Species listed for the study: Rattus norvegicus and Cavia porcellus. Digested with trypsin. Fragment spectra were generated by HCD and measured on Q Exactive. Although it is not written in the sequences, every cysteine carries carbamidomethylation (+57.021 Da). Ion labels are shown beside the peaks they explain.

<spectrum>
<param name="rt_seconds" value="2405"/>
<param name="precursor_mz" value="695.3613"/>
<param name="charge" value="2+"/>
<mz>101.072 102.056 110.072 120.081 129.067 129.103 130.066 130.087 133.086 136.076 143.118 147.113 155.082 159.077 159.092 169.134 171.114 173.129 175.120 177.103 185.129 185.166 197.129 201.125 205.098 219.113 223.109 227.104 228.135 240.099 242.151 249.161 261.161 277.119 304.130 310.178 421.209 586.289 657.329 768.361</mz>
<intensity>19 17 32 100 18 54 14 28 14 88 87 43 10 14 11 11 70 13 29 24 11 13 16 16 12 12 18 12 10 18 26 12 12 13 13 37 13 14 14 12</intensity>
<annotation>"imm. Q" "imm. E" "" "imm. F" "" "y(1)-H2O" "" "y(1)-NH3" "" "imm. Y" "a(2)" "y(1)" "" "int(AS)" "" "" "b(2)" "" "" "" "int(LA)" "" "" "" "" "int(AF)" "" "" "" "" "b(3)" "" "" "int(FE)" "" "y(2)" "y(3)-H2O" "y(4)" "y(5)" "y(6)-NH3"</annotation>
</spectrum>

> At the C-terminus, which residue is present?
Lysine (K).

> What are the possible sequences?
GLASYLQAFEYK [99%]

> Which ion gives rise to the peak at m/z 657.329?
m/z 657.329 = y(5); the last 5 residues (AFEYK), charge 1+.

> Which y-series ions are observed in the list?
y1, y2, y4 and y5.

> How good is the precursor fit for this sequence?
We calculate m/z 695.3561, so the error is +7.5 ppm.

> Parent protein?
Aminopeptidase (ANPEP, H0UYQ6, Cavia porcellus), residues 498 to 509.